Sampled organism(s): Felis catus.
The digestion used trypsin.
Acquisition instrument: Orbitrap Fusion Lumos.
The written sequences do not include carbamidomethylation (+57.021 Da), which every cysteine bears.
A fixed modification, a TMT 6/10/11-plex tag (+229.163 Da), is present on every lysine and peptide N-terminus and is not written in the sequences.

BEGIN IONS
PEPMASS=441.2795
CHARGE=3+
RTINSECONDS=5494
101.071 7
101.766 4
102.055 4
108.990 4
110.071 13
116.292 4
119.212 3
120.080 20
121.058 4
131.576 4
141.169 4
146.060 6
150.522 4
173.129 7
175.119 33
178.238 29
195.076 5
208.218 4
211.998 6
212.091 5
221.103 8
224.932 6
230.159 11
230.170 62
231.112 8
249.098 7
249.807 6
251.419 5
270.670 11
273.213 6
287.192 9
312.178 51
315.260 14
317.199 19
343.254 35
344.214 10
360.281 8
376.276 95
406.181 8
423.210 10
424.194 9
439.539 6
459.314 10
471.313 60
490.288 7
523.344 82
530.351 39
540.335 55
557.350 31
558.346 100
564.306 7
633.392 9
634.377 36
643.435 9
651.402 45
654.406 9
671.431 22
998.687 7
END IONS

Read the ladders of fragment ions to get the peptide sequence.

Precursor record: m/z 441.2795 | charge 3+ | neutral mass 1320.817 Da.

The y ions, taken from the C-terminus, build up from water plus a proton (19.018):
y1 376.276: +357.258 = K(+229.16)
y2 523.344: +147.068 = F
y3 651.402: +128.058 = Q
From the end of the y ladder to the whole peptide (MH+): 670.42 = residues left unassigned

b series, reading in from the N-terminus, initial value a proton (1.007):
b1 343.254: +342.247 = L/I with the terminal +229.16
b2 471.313: +128.059 = Q
b3 558.346: +87.033 = S
b4 671.431: +113.085 = L/I
MH+ minus water minus the last b ion: 632.38 = residues left unassigned

LQSIQFK is the matched peptide, and its calculated mass is 1320.817 Da. The masses do not tell L from I, so that choice is not read from the ladders.

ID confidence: high
Peak assignments: 101.071 [Imm-Q], 120.080 [Imm-F], 230.170 [cleaved tag], 315.260 [a1], 343.254 [b1], 376.276 [y1], 471.313 [b2], 490.288 [y6^2], 523.344 [y2], 530.351 [a3], 540.335 [b3-H2O], 558.346 [b3], 633.392 [y3-H2O], 634.377 [y3-NH3], 643.435 [a4], 651.402 [y3], 654.406 [b4-NH3], 671.431 [b4]